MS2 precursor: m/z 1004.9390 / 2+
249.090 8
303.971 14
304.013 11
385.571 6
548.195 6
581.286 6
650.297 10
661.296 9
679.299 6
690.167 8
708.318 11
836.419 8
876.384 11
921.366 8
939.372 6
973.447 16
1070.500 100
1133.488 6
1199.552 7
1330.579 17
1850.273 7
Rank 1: M[Oxidation]TSETLMEPPPETADKTD 0.90
Mods: oxidation on M1
Elemental formula: C82H133N19O35S2
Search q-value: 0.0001
Protein match: Cyclic nucleotide-gated channel alpha-1 (cnga1b, A0ACD6B5U3)
Residues: 622-639
Protein's organism: Danio rerio
Labelled peaks:
249.090  b2
548.195  b5-H2O
650.297  y6
661.296  b6-H2O
679.299  b6
876.384  y8
921.366  b8-H2O
939.372  b8
973.447  y9
1070.500  y10
1133.488  b10
1199.552  y11
1330.579  y12

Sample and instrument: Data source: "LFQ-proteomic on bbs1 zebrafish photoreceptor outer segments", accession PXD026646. Organism(s): Danio rerio. Conditions of this sample: material: photoreceptor outer segments (retina); genotype: bbs1 knockout; time: adult, 5 months; extract: sucrose gradient enriched outer segments. The digestion used trypsin. Run on Q Exactive HF, fragmented with HCD.